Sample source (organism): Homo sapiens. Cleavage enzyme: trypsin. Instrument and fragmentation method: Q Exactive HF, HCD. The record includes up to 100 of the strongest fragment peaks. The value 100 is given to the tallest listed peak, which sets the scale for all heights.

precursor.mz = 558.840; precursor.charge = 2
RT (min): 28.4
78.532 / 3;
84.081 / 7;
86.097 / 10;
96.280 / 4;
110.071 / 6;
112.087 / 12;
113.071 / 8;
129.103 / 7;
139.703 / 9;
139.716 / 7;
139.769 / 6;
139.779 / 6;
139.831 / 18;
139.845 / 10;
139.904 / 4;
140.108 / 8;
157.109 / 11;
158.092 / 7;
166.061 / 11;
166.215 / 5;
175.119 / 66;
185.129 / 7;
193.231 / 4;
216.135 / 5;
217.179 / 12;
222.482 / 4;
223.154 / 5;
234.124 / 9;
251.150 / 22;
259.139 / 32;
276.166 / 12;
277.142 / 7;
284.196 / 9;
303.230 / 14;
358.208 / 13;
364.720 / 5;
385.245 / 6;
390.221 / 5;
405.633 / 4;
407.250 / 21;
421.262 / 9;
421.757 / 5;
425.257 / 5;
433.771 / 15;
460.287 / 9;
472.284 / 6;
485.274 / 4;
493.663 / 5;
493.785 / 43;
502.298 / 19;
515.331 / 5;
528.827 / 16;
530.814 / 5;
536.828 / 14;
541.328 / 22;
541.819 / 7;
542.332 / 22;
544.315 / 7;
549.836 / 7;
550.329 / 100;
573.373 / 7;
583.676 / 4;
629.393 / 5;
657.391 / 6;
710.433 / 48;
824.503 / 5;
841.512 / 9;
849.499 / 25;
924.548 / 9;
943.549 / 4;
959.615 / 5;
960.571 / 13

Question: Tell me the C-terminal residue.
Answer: Arginine [R].

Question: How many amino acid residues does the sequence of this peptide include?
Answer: It has 8 residues.

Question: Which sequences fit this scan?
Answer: IHRHLK(+56.03)TR
Certainty: 0.90

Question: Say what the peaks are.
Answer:
ion	m/z
immonium L/I	86.10
immonium H	110.07
immonium R-NH3	112.09
y1-H2O	157.11
y1-NH3	158.09
y1	175.12
a2	223.15
b2	251.15
y2-NH3	259.14
y2	276.17
b3-NH3	390.22
b3	407.25
b6²⁺	421.26
y6-NH3²⁺	425.26
y6²⁺	433.77
y3	460.29
y7-NH3²⁺	493.79
y7²⁺	502.30
b4	544.32
prec-H2O²⁺	549.84
prec-NH3²⁺	550.33
y4	573.37
b5	657.39
y5	710.43
b6	841.51
y6-NH3	849.50
b7-H2O	924.55

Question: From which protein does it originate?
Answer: Histone H2A.V (H2AZ2, Q71UI9), residues 33 to 40.

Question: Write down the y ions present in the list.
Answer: y1, y2, y3, y4, y5, y6 and y7.

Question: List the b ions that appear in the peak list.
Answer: b2, b3, b4, b5 and b6.

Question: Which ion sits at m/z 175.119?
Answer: It is y1 at m/z 175.119: the last residue (R), charge 1+.